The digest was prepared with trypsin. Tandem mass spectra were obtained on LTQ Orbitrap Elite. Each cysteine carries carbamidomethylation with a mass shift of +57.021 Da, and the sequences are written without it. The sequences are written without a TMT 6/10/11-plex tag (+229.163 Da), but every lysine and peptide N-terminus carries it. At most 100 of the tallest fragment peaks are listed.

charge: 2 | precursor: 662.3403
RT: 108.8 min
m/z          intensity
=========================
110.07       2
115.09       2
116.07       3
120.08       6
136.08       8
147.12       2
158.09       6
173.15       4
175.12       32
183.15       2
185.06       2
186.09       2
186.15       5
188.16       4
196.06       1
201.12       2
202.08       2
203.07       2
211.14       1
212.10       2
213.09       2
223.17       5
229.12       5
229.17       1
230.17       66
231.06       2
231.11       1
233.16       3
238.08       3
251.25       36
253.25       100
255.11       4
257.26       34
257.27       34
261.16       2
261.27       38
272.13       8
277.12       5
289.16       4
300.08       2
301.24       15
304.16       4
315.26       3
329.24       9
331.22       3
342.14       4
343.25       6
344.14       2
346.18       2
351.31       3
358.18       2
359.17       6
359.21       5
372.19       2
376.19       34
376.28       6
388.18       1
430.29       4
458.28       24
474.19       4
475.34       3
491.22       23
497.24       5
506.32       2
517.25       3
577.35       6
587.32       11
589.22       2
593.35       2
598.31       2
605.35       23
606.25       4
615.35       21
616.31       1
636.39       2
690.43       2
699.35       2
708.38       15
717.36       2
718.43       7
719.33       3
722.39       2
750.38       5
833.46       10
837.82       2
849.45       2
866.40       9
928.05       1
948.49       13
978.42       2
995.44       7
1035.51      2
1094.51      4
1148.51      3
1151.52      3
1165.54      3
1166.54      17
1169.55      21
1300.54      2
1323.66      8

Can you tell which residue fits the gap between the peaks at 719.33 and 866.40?
Here the gap is 147.07, a match for phenylalanine (F) with its residue mass of 147.07.

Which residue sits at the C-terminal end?
R = arginine.

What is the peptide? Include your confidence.
VEFLDDSNR [0.99]

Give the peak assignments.
120.08: imm F, 158.09: y1-NH3, 175.12: y1, 230.17: cleaved tag, 272.13: y2-NH3, 289.16: y2, 301.24: a1, 329.24: b1, 344.14: internal LDD, 358.18: y3-H2O, 359.17: y3-NH3, 376.19: y3, 430.29: a2, 458.28: b2, 474.19: y4-NH3, 491.22: y4, 577.35: a3, 589.22: y5-NH3, 605.35: b3, 606.25: y5, 690.43: a4, 718.43: b4, 719.33: y6, 833.46: b5, 866.40: y7, 948.49: b6, 978.42: y8-NH3, 995.44: y8, 1035.51: b7

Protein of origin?
Small ribosomal subunit protein eS28 (AM593_06463, A0A3L5TR56), residues 43 to 51; the same sequence is also encoded elsewhere (other genes: 2).

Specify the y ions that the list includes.
y1, y2, y3, y4, y5, y6, y7 and y8.

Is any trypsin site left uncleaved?
Missed cleavages: none.

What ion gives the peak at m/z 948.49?
Peak m/z 948.49 -> b6: the first 6 residues (VEFLDD), charge 1+.